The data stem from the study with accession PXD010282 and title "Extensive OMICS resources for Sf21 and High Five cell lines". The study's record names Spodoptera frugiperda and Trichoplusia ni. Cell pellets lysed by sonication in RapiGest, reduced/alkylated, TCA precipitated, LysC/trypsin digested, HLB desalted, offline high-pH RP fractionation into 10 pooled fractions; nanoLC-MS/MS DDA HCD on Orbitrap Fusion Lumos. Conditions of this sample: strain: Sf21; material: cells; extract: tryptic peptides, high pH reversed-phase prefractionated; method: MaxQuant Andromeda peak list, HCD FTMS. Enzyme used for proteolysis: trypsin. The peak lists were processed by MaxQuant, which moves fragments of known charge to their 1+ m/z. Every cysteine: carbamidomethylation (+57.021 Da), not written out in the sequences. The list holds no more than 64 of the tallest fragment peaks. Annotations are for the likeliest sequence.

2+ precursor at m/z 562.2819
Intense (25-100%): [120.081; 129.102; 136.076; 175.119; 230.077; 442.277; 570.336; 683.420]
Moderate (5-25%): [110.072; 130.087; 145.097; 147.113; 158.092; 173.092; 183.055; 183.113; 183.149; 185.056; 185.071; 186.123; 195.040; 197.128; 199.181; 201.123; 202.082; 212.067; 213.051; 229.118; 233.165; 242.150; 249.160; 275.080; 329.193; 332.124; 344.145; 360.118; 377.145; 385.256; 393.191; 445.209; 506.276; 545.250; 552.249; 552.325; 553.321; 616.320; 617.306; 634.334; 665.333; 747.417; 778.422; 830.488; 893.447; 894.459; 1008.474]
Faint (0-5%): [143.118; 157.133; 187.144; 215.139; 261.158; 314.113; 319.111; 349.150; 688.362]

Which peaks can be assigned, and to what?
{"175.12": "y1 +R", "393.19": "y3 +AM[+15.9949]", "506.28": "y4 +L", "634.33": "y5 +Q", "747.42": "y6 +L", "230.08": "b2 +DN", "377.15": "b3 +F", "158.09": "y1-NH3", "329.19": "y3-CH4SO", "442.28": "y4-CH4SO", "570.34": "y5-CH4SO", "617.31": "y5-NH3", "683.42": "y6-CH4SO", "830.49": "y7-CH4SO", "212.07": "b2-H2O", "213.05": "b2-NH3", "360.12": "b3-NH3", "202.08": "a2", "349.15": "a3", "120.08": "F immonium"}

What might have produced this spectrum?
DNFLQLAM[+15.9949]R
Probability: 99%
Other possibilities: none in contention

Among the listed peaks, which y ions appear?
y1, y3, y4, y5 and y6.

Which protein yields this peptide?
non-specific serine/threonine protein kinase (LOC118273317, A0A9R0EN28, Spodoptera frugiperda), residues 2240 to 2248; number of other genes with the same peptide: 1.

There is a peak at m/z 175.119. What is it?
At m/z 175.119: y1, corresponding to the last residue (R), charge 1+.